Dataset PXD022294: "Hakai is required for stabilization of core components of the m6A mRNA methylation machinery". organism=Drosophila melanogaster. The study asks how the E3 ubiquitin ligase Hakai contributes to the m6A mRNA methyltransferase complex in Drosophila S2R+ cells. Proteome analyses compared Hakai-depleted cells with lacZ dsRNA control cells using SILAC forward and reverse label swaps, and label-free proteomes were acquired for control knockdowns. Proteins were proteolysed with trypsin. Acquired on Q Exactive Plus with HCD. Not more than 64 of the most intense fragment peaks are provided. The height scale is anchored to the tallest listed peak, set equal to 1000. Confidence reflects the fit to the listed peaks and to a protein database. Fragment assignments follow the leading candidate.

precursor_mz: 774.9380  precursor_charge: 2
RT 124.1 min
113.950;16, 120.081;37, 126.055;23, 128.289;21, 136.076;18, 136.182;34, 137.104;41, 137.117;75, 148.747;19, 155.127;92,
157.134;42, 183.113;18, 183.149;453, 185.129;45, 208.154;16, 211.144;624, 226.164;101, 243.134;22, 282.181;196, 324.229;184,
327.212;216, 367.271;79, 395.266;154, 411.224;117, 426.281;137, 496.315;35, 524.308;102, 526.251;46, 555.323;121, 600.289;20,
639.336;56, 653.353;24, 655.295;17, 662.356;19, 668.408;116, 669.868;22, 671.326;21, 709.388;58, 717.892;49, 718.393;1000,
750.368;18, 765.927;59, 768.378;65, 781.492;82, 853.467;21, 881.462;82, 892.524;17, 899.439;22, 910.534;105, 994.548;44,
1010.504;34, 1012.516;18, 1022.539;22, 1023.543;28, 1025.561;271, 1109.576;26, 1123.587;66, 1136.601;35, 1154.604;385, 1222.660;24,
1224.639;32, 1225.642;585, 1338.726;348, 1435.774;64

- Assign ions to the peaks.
  - y1, 155.13
- y2, 226.16
- y3, 327.21
- y4, 426.28
- y5, 555.32
- y6, 668.41
- y7, 781.49
- y8, 910.53
- y9, 1025.56
- y10, 1154.60
- y11, 1225.64
- y12, 1338.73
- y12^2, 669.87
- y13, 1435.77
- y13^2, 718.39
- b2, 211.14
- b3, 324.23
- b4, 395.27
- b5, 524.31
- b6, 639.34
- b7, 768.38
- b8, 881.46
- b9, 994.55
- b10, 1123.59
- b11, 1222.66
- y1-H2O, 137.12
- y2-H2O, 208.15
- y8-H2O, 892.52
- y10-H2O, 1136.60
- y13-H2O^2, 709.39
- b7-H2O, 750.37
- a2, 183.15
- a4, 367.27
- a5, 496.32
- a8, 853.47
- prec-H2O^2, 765.93
- LA-CO internal, 157.13
- LA internal, 185.13
- EL internal, 243.13
- PLA internal, 282.18
- PLAE internal, 411.22
- PLAED internal, 526.25
- PLAEDE internal, 655.30

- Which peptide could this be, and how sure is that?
  LPLAEDELLEVTAK[Label:13C(6)15N(2)] [near certain, 99%]

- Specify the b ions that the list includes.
  b2, b3, b4, b5, b6, b7, b8, b9, b10 and b11.

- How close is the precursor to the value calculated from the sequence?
  The error is +4.9 ppm relative to the theoretical m/z of 774.9342.